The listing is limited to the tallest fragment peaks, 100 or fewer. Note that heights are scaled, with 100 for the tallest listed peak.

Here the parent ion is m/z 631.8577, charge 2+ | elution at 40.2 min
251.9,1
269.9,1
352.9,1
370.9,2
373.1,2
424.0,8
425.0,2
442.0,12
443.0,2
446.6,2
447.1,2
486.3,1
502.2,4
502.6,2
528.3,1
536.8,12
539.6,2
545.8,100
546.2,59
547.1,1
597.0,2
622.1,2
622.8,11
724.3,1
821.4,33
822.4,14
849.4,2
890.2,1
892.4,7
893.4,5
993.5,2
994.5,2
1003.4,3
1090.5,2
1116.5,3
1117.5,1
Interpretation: GDPTAPTHILLK (confidence 99%)
Elemental formula: C57H95N15O17
Calculated mass: 1261.7030 Da
Precursor mass error: -1.7 ppm
Share of listed intensity explained: 71%
Backbone bonds with an ion: 7 of 11
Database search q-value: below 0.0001
Neutral mass: 1261.701 Da
Order taken from the database: G1-D2, P6-H8
Peak identities: b5-H2O = 424.0, b5-H2O 13C = 425.0, b5 = 442.0, b5 13C = 443.0, y8++ = 447.1, y4 = 486.3, b10++ = 502.2, y10-H2O++ = 536.8, y10++ = 545.8, precursor-H2O++ = 622.8, y7 = 821.4, y7 13C = 822.4, y8 = 892.4, y9 = 993.5, y9 13C = 994.5, b10 = 1003.4, b11 = 1116.5, b11 13C = 1117.5

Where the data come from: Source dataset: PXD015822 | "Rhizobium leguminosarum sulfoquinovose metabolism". Biological source: Rhizobium cf. leguminosarum. Experimental condition: material: whole cell lysate; treatment: sulfoquinovose. The peptides come from proteins digested with trypsin. The spectra come from LTQ Orbitrap Elite, and fragmentation was by CID. Fragment m/z values are accurate only to about 0.5.